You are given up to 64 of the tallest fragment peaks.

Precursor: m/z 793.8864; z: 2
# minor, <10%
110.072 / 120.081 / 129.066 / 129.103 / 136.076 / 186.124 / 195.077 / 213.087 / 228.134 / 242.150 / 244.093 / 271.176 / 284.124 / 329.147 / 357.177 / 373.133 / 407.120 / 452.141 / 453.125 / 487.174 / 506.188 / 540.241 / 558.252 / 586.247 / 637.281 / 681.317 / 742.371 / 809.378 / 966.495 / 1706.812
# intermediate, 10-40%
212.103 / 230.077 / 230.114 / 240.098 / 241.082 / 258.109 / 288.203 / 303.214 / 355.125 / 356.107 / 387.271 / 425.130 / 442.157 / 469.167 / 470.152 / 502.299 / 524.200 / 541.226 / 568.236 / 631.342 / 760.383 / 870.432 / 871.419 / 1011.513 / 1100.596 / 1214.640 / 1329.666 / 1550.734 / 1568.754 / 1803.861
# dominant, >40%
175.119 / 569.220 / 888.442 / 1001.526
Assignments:
175.12,y1
288.20,y2
387.27,y3
502.30,y4
631.34,y5
760.38,y6
888.44,y7
1001.53,y8
1100.60,y9
1214.64,y10
1329.67,y11
258.11,b2
373.13,b3
487.17,b4
586.25,b5
271.18,y2-NH3
742.37,y6-H2O
870.43,y7-H2O
871.42,y7-NH3
240.10,b2-H2O
241.08,b2-NH3
355.13,b3-H2O
356.11,b3-NH3
469.17,b4-H2O
470.15,b4-NH3
568.24,b5-H2O
569.22,b5-NH3
681.32,b6-H2O
809.38,b7-H2O
230.11,a2
558.25,a5
230.08,int. DN
242.15,int. IQ
329.15,int. DNV
Plausible peptides:
1. QEDNVIQEEDVIR, 99%
PTMs: none
Formula: C65H107N19O27

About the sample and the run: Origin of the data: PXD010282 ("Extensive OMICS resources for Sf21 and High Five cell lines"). Species listed for the study: Spodoptera frugiperda and Trichoplusia ni. Conditions of this sample: strain: Sf21; material: cells; extract: tryptic peptides, high pH reversed-phase prefractionated; method: MaxQuant Andromeda peak list, HCD FTMS. Proteins were subjected to digestion with trypsin. Note that fragments of known charge are reported as if singly charged.